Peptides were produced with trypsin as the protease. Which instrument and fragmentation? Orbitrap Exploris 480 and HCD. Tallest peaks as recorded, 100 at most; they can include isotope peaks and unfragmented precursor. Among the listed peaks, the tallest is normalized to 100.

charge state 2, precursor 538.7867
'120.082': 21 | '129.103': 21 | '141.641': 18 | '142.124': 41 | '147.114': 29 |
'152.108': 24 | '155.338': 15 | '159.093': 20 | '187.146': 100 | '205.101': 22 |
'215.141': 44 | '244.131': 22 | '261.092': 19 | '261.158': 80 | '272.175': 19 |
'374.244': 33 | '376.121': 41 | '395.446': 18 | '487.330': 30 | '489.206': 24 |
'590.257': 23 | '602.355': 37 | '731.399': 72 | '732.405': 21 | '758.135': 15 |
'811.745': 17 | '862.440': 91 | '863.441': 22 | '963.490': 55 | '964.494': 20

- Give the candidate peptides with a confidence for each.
  LTMEDLINK (confidence 99%)

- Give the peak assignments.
  147.11 [y(1)], 261.16 [y(2)], 374.24 [y(3)], 487.33 [y(4)], 602.36 [y(5)], 731.40 [y(6)], 862.44 [y(7)], 963.49 [y(8)], 215.14 [b(2)], 590.26 [b(5)], 129.10 [y(1)-H2O], 244.13 [y(2)-NH3], 187.15 [a(2)], 261.09 [int(ME)], 376.12 [int(MED)], 489.21 [int(MEDL)], 732.41 [y(6) iso1], 863.44 [y(7) iso1], 964.49 [y(8) iso1]

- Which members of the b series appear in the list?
  b2 and b5.